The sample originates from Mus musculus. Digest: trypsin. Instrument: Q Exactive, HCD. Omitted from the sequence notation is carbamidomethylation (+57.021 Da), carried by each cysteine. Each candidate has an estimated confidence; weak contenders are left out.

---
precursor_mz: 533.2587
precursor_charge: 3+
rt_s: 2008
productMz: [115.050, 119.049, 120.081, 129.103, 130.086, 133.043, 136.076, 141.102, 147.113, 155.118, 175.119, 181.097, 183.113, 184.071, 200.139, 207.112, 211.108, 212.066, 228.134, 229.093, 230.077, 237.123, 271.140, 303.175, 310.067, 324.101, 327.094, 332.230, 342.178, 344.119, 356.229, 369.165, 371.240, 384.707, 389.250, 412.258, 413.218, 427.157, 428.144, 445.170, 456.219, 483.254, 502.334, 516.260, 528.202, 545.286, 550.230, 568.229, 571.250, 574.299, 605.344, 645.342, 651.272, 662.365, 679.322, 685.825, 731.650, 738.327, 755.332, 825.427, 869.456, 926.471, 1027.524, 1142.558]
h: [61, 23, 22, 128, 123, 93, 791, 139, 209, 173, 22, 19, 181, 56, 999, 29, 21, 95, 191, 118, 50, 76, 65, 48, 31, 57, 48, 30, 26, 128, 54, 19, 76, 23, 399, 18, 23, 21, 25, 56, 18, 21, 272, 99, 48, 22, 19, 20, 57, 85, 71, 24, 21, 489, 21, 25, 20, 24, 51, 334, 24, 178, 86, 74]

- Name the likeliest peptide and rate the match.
  * NINNDTTYCIK(gg)K: near certain

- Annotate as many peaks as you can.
  a2 at 200.14; imm(Y) at 136.08; y4 at 662.37; y2 at 389.25; y5 at 825.43; y3 at 502.33; y1 at 147.11; b2 at 228.13; y6 at 926.47; internal NND at 344.12; y1-H2O at 129.10; y1-NH3 at 130.09; internal NN at 229.09; internal CIK(gg) at 516.26; imm(C(cam)) at 133.04; y7 at 1027.52; y2-H2O at 371.24; y8 at 1142.56; b5 at 571.25; internal YC at 324.10; internal NNDT at 445.17; internal IK(gg) at 356.23; b7-H2O at 755.33; internal ND at 230.08; b3 at 342.18; y10²⁺ at 685.83; y4-NH3 at 645.34; y5²⁺ at 413.22; internal YCIK(gg) at 679.32; b2-NH3 at 211.11; b4 at 456.22